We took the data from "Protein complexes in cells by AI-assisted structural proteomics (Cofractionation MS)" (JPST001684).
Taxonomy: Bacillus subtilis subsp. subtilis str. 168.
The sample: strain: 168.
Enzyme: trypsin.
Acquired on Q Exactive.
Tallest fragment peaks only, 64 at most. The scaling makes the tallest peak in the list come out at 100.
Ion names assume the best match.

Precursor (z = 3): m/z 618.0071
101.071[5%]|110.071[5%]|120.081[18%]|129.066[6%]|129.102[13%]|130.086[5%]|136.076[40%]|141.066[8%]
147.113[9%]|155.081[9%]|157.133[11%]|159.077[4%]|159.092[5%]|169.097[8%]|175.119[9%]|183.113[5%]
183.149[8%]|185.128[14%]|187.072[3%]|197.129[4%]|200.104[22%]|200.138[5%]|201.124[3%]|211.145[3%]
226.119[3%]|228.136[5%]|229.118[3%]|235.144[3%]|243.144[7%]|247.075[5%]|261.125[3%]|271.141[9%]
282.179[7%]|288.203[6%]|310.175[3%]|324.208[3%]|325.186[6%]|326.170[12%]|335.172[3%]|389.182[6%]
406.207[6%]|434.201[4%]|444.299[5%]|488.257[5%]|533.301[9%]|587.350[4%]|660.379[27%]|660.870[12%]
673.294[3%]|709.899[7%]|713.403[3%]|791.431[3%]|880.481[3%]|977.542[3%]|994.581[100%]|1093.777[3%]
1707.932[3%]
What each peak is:
101.071 a2
129.066 b2
136.076 immonium Y
155.081 internal PG
157.133 internal AL-CO
169.097 internal PA
175.119 y1
183.149 internal PL-CO
185.128 internal AL
197.129 internal VP
200.104 b3
201.124 internal LD-CO
211.145 internal PL
229.118 internal LD
243.144 a4
271.141 b4
282.179 internal PAL
288.203 y2
326.170 internal PLD
406.207 a5
434.201 b5
444.299 y3
660.379 y12^2
709.899 y13^2
713.403 y6
791.431 y14^2
977.542 y9-NH3
994.581 y9
Top hit: AGAAYVPLDPALPGDRLR
Confidence in the match: 0.99
Monoisotopic mass: 1851.0003 Da
Error: -0.4 ppm
Explained intensity: 68%
Cleavages seen: 10 of 17
From protein: Surfactin synthase subunit 2 (srfAB, Q04747)
Precursor neutral mass: 1850.999 Da
Residues the ladder does not order: A1-G2, P7-D9, P10-L12, P13-D15